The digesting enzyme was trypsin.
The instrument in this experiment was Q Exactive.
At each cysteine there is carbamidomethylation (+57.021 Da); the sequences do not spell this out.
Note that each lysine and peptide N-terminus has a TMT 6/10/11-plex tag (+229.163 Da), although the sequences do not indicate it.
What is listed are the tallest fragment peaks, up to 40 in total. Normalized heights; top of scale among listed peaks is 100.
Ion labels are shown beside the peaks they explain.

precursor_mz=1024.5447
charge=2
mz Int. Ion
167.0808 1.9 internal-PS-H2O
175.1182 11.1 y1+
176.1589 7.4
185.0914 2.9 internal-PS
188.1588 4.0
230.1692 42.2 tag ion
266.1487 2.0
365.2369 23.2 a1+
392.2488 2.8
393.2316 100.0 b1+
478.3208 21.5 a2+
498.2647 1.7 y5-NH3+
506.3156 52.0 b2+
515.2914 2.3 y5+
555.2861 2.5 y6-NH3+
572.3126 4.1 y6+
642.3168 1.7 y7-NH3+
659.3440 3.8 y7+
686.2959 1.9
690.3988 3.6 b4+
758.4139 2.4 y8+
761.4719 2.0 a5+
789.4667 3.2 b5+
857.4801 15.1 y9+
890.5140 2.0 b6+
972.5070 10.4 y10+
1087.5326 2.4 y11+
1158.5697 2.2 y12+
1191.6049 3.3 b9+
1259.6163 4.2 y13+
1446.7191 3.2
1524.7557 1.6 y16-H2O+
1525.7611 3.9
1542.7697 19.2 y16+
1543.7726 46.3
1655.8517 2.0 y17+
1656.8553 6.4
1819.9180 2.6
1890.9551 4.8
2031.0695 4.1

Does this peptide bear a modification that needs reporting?
Negative.

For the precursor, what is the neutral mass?
In daltons, 2047.075, from (m/z − 1.00728) × 2.

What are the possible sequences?
YIPSVTADDVVSGPSGVR
ID confidence: 99%

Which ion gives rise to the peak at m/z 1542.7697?
At m/z 1542.7697: y16+, corresponding to the last 16 residues (PSVTADDVVSGPSGVR), charge 1+.

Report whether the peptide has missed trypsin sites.
No missed cleavages.

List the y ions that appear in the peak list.
y1, y5, y6, y7, y8, y9, y10, y11, y12, y13, y16 and y17.